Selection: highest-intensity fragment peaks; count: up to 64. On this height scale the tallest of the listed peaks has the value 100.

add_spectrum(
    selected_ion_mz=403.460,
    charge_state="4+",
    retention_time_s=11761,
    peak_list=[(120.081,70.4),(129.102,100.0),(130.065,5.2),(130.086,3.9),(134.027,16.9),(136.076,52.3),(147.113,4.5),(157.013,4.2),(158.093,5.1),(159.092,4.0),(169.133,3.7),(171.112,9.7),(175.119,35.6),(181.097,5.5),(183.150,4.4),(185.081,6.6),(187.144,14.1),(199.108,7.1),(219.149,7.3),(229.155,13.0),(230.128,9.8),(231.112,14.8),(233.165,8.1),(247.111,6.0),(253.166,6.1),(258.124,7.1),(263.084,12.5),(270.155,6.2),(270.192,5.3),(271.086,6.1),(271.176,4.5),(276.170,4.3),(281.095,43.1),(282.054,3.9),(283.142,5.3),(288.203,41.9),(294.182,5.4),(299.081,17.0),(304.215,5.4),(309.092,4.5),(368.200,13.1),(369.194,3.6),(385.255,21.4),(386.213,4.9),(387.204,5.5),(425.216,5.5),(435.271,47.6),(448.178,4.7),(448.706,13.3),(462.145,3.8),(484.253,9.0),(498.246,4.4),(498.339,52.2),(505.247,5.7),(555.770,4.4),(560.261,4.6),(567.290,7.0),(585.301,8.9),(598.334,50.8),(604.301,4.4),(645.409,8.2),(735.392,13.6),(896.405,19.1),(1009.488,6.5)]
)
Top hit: QFKPTIC(+58.01)HYFIR - 99%
Elemental formula: C76H111N19O18S; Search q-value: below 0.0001; Observed mass: 1609.811 Da; Order not shown by the fragments: Q1-K3
Matched peaks: 175.12 = y1 +R, 288.20 = y2 +I, 435.27 = y3 +F, 598.33 = y4 +Y, 735.39 = y5 +H, 368.20 = y5 2+, 896.41 = y6 +C(+58.01), 448.71 = y6 2+, 1009.49 = y7 +I, 505.25 = y7 2+, 555.77 = y8 2+ +T, 604.30 = y9 2+ +P, 158.09 = y1-NH3, 270.19 = y2-H2O, 271.18 = y2-NH3, 258.12 = b2-H2O, 387.20 = b3-NH3, 484.25 = b4-NH3, 585.30 = b5-NH3, 498.25 = b8-H2O 2+, 171.11 = int(PT-CO), 181.10 = int(PT-H2O), 199.11 = int(PT), 271.09 = int(C(+58.01)H-CO), 276.17 = int(FK), 299.08 = int(C(+58.01)H), 462.15 = int(C(+58.01)HY), 120.08 = imm F, 136.08 = imm Y

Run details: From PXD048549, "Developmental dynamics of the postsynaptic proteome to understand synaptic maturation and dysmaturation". Species in the dataset: Callithrix jacchus and Mus musculus. Sample details: health: normal; time: adult; extract: postsynaptic density fraction. Cleaved with trypsin. These are HCD spectra acquired on Q Exactive HF-X.